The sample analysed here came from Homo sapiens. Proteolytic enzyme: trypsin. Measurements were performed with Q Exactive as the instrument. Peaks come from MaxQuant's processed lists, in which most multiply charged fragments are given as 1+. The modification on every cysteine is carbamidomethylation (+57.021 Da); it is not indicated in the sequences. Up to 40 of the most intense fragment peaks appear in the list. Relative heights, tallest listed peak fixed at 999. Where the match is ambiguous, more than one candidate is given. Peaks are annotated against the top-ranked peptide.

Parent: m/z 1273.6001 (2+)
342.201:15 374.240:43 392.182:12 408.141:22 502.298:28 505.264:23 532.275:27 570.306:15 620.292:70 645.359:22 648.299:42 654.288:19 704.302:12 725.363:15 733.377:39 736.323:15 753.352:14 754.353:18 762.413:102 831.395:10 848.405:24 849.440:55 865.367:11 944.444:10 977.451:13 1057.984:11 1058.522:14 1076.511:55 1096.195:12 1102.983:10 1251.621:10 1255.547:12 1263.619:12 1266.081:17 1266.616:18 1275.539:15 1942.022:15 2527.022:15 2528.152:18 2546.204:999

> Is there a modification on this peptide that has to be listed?
No, nothing to report.

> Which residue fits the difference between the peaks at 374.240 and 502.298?
Difference 128.058, in line with glutamine (Q) (residue mass 128.059).

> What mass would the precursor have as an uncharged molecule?
2545.186 Da [(m/z − 1.00728) × 2].

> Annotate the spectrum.
  374.240 y3
  502.298 y4
  762.413 y6
  849.440 y7
  1102.983 y18++
  342.201 b3
  505.264 b4
  620.292 b5
  733.377 b6
  848.405 b7
  977.451 b8
  1076.511 b9
  392.182 int. VEY
  408.141 int. EYD

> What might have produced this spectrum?
LVEYDIDEVVYDEDSPYQNIK - secure

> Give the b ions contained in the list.
b3, b4, b5, b6, b7, b8 and b9.

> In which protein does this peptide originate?
Spermine synthase (SMS, P52788), residues 131 to 151.